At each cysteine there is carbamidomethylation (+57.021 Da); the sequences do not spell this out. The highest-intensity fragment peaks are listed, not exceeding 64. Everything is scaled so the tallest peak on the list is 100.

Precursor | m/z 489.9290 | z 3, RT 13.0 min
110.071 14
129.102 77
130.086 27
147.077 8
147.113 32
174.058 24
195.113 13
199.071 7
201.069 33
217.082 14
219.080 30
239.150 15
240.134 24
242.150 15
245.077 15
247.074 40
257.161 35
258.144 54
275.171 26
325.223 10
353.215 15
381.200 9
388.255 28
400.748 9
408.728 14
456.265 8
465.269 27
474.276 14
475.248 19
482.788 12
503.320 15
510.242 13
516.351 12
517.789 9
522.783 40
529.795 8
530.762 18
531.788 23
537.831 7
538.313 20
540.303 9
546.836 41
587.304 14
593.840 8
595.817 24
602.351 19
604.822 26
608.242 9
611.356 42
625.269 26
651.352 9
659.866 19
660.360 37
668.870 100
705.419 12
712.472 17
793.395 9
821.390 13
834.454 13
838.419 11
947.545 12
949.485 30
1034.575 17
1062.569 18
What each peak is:
- y1, 147.11
- y2, 275.17
- y3, 388.26
- y4, 516.35
- y6, 712.47
- y8++, 503.32
- y9++, 546.84
- y10++, 611.36
- y11++, 668.87
- b2, 247.07
- y1-H2O, 129.10
- y1-NH3, 130.09
- y2-H2O, 257.16
- y2-NH3, 258.14
- y9-H2O++, 537.83
- y10-H2O++, 602.35
- y11-H2O++, 659.87
- y11-NH3++, 660.36
- a2, 219.08
- int(ES-H2O), 199.07
- int(ES), 217.08
- int(LQ), 242.15
- int(DE), 245.08
- int(PVK), 325.22
- int(SHR), 381.20
- int(ESHR), 510.24
- Imm-H, 110.07
Top hit: MDESHRPVKLQK
Match probability: 99%
Modified residues: none | Elemental formula: C62H106N20O19S | Theoretical neutral mass: 1466.7664 Da | Precursor mass error: -0.8 ppm | Order not fixed by the main ion series: H5-R6, P7-V8

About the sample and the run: Fragment ions were generated by HCD. The peptides are synthetic standards.